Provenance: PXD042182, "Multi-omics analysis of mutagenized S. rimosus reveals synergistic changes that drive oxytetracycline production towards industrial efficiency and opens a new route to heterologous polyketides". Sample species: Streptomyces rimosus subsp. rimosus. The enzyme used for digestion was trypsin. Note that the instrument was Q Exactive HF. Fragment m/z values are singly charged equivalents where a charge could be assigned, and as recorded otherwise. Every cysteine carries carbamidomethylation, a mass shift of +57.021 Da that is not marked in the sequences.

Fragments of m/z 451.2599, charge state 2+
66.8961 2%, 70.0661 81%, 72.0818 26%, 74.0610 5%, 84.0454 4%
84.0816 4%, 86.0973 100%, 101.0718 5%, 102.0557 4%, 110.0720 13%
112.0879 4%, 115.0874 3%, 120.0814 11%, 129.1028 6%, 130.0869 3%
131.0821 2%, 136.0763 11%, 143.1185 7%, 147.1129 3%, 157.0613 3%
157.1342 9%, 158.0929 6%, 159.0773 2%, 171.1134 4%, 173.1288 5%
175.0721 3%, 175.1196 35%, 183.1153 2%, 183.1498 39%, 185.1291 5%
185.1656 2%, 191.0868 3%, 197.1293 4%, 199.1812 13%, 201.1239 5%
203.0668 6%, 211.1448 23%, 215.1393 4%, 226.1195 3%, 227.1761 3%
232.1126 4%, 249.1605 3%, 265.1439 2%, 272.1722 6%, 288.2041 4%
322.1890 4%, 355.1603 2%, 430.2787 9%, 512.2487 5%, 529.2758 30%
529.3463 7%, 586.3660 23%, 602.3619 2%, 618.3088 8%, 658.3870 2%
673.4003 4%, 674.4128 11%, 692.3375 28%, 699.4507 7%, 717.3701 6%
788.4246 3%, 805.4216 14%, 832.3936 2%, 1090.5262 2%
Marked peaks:
- y1, 175.1196
- y4, 430.2787
- y5, 529.3463
- y6, 586.3660
- y7, 699.4507
- b2, 203.0668
- y1-NH3, 158.0929
- b4-H2O, 355.1603
- a2, 175.0721
- imm. V, 72.0818
- imm. L/I, 86.0973
- imm. R-NH3, 112.0879
ID: SDLGVALAR (0.99)
Monoisotopic mass: 900.5029 Da; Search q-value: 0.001; Source protein: tRNA dimethylallyltransferase (miaA, A0ABY3YYZ5); Residues: 22-30; Organism: Streptomyces rimosus; Observed mass: 900.505 Da; Order not shown by the fragments: S1-D2, A6-A8